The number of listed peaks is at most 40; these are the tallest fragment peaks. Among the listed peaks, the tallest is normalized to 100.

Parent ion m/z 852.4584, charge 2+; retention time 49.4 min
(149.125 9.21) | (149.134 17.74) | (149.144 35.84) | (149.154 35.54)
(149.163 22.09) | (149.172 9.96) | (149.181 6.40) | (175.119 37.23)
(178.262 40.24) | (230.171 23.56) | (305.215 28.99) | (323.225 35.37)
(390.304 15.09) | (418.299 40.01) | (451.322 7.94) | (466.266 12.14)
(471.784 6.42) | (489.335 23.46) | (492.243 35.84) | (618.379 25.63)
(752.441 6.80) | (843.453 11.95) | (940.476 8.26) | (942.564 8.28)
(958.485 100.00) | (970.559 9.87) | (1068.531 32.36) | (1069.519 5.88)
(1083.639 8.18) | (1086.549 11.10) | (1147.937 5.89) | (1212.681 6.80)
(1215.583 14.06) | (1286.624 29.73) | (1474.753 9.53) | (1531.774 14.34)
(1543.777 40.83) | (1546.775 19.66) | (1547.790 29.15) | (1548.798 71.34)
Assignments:
* 175.119 = y1 +R
* 492.243 = y4 +TSE
* 958.485 = y8
* 1086.549 = y9 +Q
* 1215.583 = y10 +E
* 1286.624 = y11 +A
* 418.299 = b1 +[TMTpro]-L
* 489.335 = b2 +A
* 618.379 = b3 +E
* 970.559 = b6 +QE[Dehydrated]L
* 1083.639 = b7 +I
* 1212.681 = b8 +E
* 940.476 = y8-18
* 1068.531 = y9-18
* 1069.519 = y9-17
* 390.304 = a1
* 942.564 = a6
* 843.453 = parent-18^2
* 466.266 = QE[Dehydrated]LI internal
* 305.215 = cleaved tag
Ranking:
  [TMTpro]-LAEQE[Dehydrated]LIETSER (0.85)
Modifications: a TMTpro tag on the N-terminus and dehydration on E5
Monoisotopic mass: 1702.9062 Da
Mass error: -2.3 ppm
Neutral mass: 1702.902 Da
Order not fixed by the main ion series: E5-L6, T9-E11

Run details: The sample was taken from Mus musculus. Enzymatic digestion was performed using trypsin. Instrument: Orbitrap Fusion Lumos; fragmentation: HCD.